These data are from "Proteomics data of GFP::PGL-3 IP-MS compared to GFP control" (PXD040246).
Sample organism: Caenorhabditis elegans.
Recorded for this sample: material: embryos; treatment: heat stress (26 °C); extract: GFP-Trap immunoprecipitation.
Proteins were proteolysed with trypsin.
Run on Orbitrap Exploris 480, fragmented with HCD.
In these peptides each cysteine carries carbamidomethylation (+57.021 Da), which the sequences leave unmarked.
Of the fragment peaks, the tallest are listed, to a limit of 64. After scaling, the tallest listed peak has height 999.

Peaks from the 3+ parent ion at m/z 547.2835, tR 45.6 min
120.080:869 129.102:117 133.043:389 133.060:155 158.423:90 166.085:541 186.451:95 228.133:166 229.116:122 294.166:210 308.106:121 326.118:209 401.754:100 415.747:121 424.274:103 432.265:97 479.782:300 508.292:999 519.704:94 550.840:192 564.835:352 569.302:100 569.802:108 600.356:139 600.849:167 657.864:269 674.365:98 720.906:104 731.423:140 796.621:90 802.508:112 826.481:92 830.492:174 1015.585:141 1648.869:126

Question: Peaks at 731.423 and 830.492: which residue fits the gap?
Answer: The spacing of 99.069 matches valine (V), whose residue mass is 99.068.

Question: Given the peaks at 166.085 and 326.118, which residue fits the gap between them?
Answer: A gap of 160.033 fits cysteine (C) with carbamidomethylation, residue mass 160.031.

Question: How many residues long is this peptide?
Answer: 15 residues long.

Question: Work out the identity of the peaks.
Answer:
y1 +F: 166.085
y2 +C: 326.118
b2 +HR: 294.166
b7: 731.423
b8 +V: 830.492
b8++: 415.747
b9++ +Q: 479.782
b10 +G: 1015.585
b10++: 508.292
b11++ +L: 564.835
b12++ +A: 600.356
b13++ +D: 657.864
y2-H2O: 308.106
int(VQ): 228.133
imm. F: 120.080
imm. C(cam): 133.043

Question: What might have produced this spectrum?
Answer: HRPIGLGVQGLADCF
Conf.: 0.99

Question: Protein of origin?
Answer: Ribonucleoside-diphosphate reductase large subunit (rnr-1, Q03604), residues 504 to 518.

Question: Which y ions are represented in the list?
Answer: y1 and y2.